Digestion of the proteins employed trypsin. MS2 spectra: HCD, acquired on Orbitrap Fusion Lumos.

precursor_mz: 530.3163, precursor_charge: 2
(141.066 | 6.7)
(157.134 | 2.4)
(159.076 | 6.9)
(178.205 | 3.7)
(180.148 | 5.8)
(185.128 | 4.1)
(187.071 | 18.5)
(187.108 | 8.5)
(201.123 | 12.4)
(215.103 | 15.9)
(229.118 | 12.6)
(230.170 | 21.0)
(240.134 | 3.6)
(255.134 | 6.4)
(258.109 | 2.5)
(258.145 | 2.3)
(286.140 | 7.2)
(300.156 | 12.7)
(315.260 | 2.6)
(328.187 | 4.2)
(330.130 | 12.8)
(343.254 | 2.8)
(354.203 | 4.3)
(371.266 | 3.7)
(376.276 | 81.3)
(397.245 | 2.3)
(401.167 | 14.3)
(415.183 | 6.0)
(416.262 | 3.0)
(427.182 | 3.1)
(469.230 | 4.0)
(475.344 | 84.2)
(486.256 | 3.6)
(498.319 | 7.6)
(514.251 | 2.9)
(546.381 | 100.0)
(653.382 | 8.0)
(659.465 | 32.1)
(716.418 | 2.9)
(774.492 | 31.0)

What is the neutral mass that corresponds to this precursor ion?
The m/z less the proton mass (1.00728), all multiplied by 2, is 1058.618 Da.

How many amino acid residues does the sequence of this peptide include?
A total of 8 residues.

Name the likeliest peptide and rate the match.
ADVDLAVK[+229.1629]
Estimated confidence: 0.99
Also possible: nothing close

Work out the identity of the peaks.
157.134 is int LA-CO, 159.076 is a2, 185.128 is int LA, 187.071 is b2, 187.108 is int DV-CO, 201.123 is int DL-CO, 215.103 is int DV, 229.118 is int DL, 230.170 is whole tag, 258.145 is a3, 286.140 is b3, 300.156 is int DLA, 328.187 is int VDL, 330.130 is int DVD, 376.276 is y1, 401.167 is b4, 475.344 is y2, 486.256 is a5, 514.251 is b5, 546.381 is y3, 659.465 is y4, 774.492 is y5

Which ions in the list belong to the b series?
b2, b3, b4 and b5.